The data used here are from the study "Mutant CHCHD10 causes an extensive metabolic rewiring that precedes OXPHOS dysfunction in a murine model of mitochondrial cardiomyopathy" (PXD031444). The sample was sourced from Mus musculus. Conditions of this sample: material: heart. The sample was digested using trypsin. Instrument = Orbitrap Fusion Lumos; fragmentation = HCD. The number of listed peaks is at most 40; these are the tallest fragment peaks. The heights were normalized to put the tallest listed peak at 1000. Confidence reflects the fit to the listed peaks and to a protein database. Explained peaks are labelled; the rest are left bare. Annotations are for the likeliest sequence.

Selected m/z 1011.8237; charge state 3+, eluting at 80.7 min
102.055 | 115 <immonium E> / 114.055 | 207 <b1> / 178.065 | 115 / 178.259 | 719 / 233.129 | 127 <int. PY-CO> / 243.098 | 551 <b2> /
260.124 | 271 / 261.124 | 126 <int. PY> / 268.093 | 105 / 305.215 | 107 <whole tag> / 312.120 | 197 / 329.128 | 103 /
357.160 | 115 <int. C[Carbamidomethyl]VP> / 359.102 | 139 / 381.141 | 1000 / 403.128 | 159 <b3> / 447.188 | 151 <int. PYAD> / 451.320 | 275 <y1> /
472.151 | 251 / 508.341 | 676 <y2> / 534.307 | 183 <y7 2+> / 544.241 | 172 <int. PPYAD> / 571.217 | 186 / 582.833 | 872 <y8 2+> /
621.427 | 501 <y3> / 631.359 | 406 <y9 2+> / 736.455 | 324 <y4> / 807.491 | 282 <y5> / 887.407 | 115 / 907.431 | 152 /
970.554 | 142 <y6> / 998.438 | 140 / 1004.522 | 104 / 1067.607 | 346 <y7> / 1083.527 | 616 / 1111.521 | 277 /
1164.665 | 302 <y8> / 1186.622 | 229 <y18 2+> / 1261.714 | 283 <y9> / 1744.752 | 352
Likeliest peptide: [Acetyl]-AEC[Carbamidomethyl]C[Carbamidomethyl]VPVC[Carbamidomethyl]PRPMC[Carbamidomethyl]IPPPYADLGK[TMTpro]
Probability correct: 99%
Runners-up: nothing close
Mods: acetylation on the N-terminus, carbamidomethylation on C3, carbamidomethylation on C4, carbamidomethylation on C8, carbamidomethylation on C13 and a TMTpro tag on K23
Elemental formula: C125[13C]7H210N32[15N]2O37S5
Mass error: +3.9 ppm
Intensity explained: 58%
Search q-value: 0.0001
Measured neutral mass: 3032.449 Da
Residues the ladder does not order: C4-V5, P6-I14